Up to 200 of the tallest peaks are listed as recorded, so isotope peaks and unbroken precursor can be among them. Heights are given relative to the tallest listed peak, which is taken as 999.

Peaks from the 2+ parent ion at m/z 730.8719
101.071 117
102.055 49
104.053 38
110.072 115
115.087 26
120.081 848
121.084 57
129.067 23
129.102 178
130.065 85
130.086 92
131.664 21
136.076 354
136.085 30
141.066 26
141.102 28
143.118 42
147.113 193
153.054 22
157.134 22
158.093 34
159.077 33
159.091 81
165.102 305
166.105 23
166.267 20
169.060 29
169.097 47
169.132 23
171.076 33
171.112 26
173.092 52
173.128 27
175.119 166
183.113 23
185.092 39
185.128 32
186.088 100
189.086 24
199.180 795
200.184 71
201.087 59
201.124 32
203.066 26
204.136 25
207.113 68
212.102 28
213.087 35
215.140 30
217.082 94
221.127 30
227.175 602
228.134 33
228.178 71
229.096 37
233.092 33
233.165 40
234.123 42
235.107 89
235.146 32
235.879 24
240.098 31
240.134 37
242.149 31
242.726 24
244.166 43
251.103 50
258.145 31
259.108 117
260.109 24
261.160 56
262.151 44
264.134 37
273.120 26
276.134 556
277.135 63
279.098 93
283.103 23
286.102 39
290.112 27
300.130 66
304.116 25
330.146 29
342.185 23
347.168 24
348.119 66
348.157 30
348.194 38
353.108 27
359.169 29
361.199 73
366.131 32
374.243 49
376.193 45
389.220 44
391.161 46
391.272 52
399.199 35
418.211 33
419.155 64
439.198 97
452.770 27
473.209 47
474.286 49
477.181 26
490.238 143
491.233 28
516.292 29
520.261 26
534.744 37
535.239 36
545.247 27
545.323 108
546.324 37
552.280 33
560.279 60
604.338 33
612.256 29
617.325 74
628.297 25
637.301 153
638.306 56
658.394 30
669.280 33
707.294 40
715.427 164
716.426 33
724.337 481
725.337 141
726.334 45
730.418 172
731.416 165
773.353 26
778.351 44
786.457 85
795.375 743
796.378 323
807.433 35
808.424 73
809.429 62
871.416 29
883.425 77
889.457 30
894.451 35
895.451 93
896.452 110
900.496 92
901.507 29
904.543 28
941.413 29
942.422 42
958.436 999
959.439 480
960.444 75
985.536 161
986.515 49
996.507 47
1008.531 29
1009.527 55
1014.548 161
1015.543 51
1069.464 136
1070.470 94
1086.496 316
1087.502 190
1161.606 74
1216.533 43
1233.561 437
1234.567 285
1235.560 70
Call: ANNFNNAGIALWR (fairly high, 95%)
Modified residues: none
Molecular formula: C65H97N21O18
Error: -1.9 ppm
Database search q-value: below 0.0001
Observed mass: 1459.729 Da
Order not fixed by the main ion series: A1-N2
Fragment assignments: 175.12 (y1), 361.20 (y2), 474.29 (y3), 545.32 (y4), 658.39 (y5), 715.43 (y6), 786.46 (y7), 900.50 (y8), 1014.55 (y9), 1161.61 (y10), 186.09 (b2), 300.13 (b3), 169.06 (b2-NH3), 283.10 (b3-NH3), 158.09 (a2), 120.08 (immonium F), 159.09 (immonium W), 121.08 (immonium F iso1), 546.32 (y4 iso1), 716.43 (y6 iso1), 901.51 (y8 iso1), 1015.54 (y9 iso1)
Probably mixed in: LIFQYASFNNSR/2 at m/z 730.37, with 227.18 (b2), 262.15 (y2), 374.24 (b3), 376.19 (y3), 490.24 (y4), 637.30 (y5), 724.34 (y6), 795.38 (y7), 958.44 (y8), 1086.50 (y9), 1233.56 (y10)

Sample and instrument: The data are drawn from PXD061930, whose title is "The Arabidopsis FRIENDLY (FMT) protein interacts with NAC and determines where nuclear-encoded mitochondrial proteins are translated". This sample is of Arabidopsis thaliana origin. Recorded for this sample: material: seedlings; time: 8 days growth, 6 h biotin labelling; medium: liquid medium; extract: streptavidin-purified biotinylated proteins, on-bead trypsin digest. Protease for the digest: trypsin. The peptides were measured on Q Exactive Plus.